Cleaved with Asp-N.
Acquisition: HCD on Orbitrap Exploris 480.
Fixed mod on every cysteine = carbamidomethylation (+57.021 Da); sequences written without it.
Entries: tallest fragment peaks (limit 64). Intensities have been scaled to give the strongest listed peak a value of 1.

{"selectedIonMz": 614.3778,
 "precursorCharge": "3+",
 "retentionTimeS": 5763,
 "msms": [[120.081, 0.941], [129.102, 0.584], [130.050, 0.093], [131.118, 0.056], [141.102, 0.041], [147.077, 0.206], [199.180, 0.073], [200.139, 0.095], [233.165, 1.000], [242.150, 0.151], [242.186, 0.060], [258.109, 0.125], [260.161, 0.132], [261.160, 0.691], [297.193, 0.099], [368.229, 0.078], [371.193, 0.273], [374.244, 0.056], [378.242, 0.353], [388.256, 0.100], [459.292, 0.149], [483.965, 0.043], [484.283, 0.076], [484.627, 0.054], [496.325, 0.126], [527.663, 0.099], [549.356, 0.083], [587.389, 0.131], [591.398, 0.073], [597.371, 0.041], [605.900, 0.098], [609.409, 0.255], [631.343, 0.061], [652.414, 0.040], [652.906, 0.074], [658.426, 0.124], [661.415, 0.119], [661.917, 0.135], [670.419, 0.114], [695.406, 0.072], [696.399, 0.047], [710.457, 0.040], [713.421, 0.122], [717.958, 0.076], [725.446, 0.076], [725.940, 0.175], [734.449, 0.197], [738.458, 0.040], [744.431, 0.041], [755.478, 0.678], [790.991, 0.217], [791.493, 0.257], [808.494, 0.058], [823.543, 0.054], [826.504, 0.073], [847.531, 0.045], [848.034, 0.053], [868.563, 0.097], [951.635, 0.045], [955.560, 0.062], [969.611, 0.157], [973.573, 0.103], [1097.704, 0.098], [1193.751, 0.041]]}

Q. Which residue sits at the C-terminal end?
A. Residue: glutamine (Q).

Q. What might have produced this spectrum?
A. {"FLIQEIKTLPAKAKIQ": "99%"}

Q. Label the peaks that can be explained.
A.
- 120.081: F immonium
- 130.050: y1-NH3
- 147.077: y1
- 200.139: int. AK
- 233.165: a2
- 242.150: y2-H2O
- 242.186: int. IK
- 258.109: int. QE
- 260.161: y2
- 261.160: b2
- 297.193: int. PAK
- 368.229: int. PAKA
- 371.193: int. IQE
- 374.244: b3
- 378.242: y7^2+
- 388.256: y3
- 459.292: y4
- 496.325: int. PAKAK
- 527.663: y14^3+
- 549.356: y10^2+
- 587.389: y5
- 605.900: y11^2+
- 609.409: int. PAKAKI
- 631.343: b5
- 658.426: y6
- 661.415: y12-H2O^2+
- 661.917: y12-H2O^2+ iso1
- 670.419: y12^2+
- 725.446: y13-H2O^2+
- 725.940: y13-NH3^2+
- 734.449: y13^2+
- 738.458: y7-NH3
- 744.431: b6
- 755.478: y7
- 790.991: y14^2+
- 791.493: b14^2+
- 847.531: y15^2+
- 848.034: b15^2+
- 868.563: y8
- 955.560: b8-H2O
- 969.611: y9
- 973.573: b8
- 1097.704: y10